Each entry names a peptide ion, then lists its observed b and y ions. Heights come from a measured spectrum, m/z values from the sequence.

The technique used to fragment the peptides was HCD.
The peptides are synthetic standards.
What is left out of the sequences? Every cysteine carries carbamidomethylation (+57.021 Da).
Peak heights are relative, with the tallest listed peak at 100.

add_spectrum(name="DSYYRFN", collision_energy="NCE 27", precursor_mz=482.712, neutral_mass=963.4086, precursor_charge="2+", productMz=np.array([133.061, 203.066, 280.129, 366.130, 381.682, 425.198, 436.230, 599.294, 685.294, 762.357, 832.362, 849.389]), I=np.array([11, 18, 5, 2, 21, 2, 24, 100, 6, 60, 3, 2]), ann=["y1", "b2", "y2", "b3", "y5^2", "y6^2", "y3", "y4", "b5", "y5", "b6", "y6"])

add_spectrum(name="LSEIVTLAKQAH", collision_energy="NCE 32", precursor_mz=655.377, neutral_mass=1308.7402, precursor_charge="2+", productMz=np.array([156.077, 201.123, 227.114, 330.166, 355.172, 384.722, 434.256, 443.250, 483.267, 490.798, 542.318, 554.305, 555.319, 598.835, 643.366, 667.389, 756.450, 768.436, 827.487, 867.505, 955.582, 980.589, 1083.641, 1109.631, 1154.678, 1196.663]), I=np.array([45, 20, 12, 77, 14, 6, 10, 29, 26, 14, 14, 45, 17, 21, 4, 31, 2, 100, 1, 77, 1, 17, 4, 10, 9, 5]), ann=["y1", "b2", "y2", "b3", "y3", "y7^2", "y8^2", "b4", "y4", "y9^2", "b5", "y5", "y10^2", "y11^2", "b6", "y6", "b7", "y7", "b8", "y8", "b9", "y9", "b10", "y10", "b11", "y11"])

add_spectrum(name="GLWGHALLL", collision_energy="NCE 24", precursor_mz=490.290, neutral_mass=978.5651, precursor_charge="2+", productMz=np.array([132.102, 171.113, 245.186, 357.192, 368.200, 405.237, 424.742, 461.779, 551.273, 566.366, 622.310, 623.388, 735.394, 809.467, 848.478]), I=np.array([73, 17, 35, 2, 11, 31, 15, 2, 3, 2, 9, 14, 91, 44, 100]), ann=["y1", "b2", "y2", "b3", "b7^2", "y7^2", "b8^2", "y8^2", "b5", "y5", "b6", "y6", "b7", "y7", "b8"])

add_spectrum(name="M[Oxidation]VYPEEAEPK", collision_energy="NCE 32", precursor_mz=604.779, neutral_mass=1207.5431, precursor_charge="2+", productMz=np.array([147.113, 244.166, 247.111, 373.208, 400.195, 410.174, 444.245, 481.727, 573.288, 702.330, 799.383, 962.447, 1061.515]), I=np.array([3, 43, 68, 4, 18, 48, 11, 7, 13, 7, 100, 55, 4]), ann=["y1", "y2", "b2", "y3", "y7^2", "b3", "y4", "y8^2", "y5", "y6", "y7", "y8", "y9"])

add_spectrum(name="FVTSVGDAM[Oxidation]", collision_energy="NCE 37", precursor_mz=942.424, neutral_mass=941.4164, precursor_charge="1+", productMz=np.array([166.053, 237.090, 247.144, 348.192, 352.117, 409.139, 435.224, 508.207]), I=np.array([76, 60, 100, 17, 7, 13, 6, 7]), ann=["y1", "y2", "b2", "b3", "y3", "y4", "b4", "y5"])

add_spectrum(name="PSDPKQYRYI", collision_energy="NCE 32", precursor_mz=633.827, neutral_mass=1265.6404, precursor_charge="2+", productMz=np.array([185.092, 300.119, 435.745, 451.266, 484.272, 486.749, 541.785, 585.301, 614.330, 742.388, 870.483, 967.536, 1082.563, 1169.595]), I=np.array([6, 43, 7, 3, 60, 5, 5, 7, 17, 36, 13, 100, 11, 12]), ann=["b2", "b3", "y6^2", "y3", "y7^2", "b8^2", "y8^2", "y9^2", "y4", "y5", "y6", "y7", "y8", "y9"])